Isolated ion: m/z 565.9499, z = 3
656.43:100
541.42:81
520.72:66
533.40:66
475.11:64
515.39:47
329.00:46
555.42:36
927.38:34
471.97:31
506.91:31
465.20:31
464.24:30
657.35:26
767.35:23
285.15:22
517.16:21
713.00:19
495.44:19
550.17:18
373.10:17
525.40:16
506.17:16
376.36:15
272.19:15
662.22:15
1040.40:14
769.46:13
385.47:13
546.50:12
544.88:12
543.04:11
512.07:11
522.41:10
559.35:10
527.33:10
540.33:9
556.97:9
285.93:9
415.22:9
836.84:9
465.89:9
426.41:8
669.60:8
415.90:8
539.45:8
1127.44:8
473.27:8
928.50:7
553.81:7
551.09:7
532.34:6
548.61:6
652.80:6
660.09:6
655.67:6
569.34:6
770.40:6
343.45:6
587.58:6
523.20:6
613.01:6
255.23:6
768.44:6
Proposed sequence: (tmt)-AAS(ph)VEC(cam)ISPVTPR
Certainty: 99%
Modifications: a TMT 6/10/11-plex tag on the N-terminus, phosphorylation on S3 and carbamidomethylation on C6; Molecular formula: C66[13C]4H120N18[15N]O25PS; Matched intensity: 61%; Bonds covered: 7 of 12; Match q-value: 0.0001; Source protein: SHC-transforming protein 3 (Shc3, Q61120); Organism: Mus musculus
Peak annotations: 272.19: y2; 373.10: y3; 569.34: y5; 285.15: y5^2+; 656.43: y6; 329.00: y6^2+; 769.46: y7; 385.47: y7^2+; 465.20: y8^2+; 767.35: b5; 927.38: b6; 464.24: b6^2+; 1040.40: b7; 520.72: b7^2+; 1127.44: b8; 613.01: b9^2+; 662.22: b10^2+; 713.00: b11^2+; 255.23: y2-NH3; 376.36: y7-H2O^2+; 540.33: b4-H3PO4; 415.22: b6-H3PO4^2+; 471.97: b7-H3PO4^2+; 515.39: b8-H3PO4^2+; 555.42: b8-H2O^2+; 533.40: parent-H3PO4^3+; 657.35: y6 M+1; 768.44: b5 M+1; 770.40: y7 M+1; 928.50: b6 M+1

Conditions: The biological material was derived from Mus musculus. Sample conditions: material: striatum; treatment: L-DOPA; extract: phosphopeptide enrichment (Fe-NTA). Proteins were cut into peptides with trypsin. Note that the data were acquired on Orbitrap Fusion with CID fragmentation. Fragment tolerance: 0.5 m/z.